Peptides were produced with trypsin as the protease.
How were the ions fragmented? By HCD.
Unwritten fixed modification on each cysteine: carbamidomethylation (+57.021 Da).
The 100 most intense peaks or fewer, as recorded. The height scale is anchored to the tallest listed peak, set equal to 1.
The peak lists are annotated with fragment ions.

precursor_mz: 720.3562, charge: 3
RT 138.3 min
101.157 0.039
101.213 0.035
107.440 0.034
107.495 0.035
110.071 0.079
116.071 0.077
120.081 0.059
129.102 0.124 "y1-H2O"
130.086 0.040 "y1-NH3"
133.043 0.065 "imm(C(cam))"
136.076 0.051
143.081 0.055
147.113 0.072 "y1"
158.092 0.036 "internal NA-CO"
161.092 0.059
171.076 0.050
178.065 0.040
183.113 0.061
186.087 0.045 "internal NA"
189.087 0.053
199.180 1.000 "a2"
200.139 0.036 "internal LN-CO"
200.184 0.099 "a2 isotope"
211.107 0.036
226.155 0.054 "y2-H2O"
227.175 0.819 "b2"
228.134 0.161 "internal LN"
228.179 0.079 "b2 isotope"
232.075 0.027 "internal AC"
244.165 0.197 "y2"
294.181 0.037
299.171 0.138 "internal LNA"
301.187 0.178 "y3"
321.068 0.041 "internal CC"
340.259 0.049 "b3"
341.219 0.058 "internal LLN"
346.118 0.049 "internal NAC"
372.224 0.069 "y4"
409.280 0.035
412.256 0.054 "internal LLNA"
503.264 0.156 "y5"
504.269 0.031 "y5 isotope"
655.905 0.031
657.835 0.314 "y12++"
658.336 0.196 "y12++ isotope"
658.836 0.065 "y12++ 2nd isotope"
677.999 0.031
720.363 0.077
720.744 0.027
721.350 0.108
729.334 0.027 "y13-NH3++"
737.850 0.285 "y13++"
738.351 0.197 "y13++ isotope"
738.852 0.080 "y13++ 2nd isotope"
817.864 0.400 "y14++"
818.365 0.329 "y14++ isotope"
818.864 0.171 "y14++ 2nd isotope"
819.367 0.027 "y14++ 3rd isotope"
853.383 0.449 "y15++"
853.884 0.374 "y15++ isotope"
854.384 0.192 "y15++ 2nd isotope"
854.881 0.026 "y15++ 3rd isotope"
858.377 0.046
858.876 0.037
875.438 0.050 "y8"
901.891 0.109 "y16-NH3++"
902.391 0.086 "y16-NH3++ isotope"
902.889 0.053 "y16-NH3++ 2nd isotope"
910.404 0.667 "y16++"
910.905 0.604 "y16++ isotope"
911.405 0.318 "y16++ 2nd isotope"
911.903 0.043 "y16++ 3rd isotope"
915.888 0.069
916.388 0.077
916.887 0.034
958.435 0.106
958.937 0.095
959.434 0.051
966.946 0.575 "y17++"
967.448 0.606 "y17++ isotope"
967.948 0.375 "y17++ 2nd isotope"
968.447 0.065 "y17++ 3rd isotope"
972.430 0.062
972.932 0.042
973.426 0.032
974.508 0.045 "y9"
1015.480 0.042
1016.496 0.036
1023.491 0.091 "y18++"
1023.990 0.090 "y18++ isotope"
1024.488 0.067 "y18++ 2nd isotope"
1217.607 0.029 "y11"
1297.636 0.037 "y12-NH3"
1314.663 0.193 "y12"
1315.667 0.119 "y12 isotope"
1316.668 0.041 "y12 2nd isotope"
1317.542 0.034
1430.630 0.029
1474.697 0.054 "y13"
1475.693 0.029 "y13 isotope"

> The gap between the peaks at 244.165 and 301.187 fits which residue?
The residue matching the gap of 57.022 is glycine (G), residue mass 57.021.

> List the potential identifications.
#1 ILLNACCPGWVRTDMAGPK - confident, 99%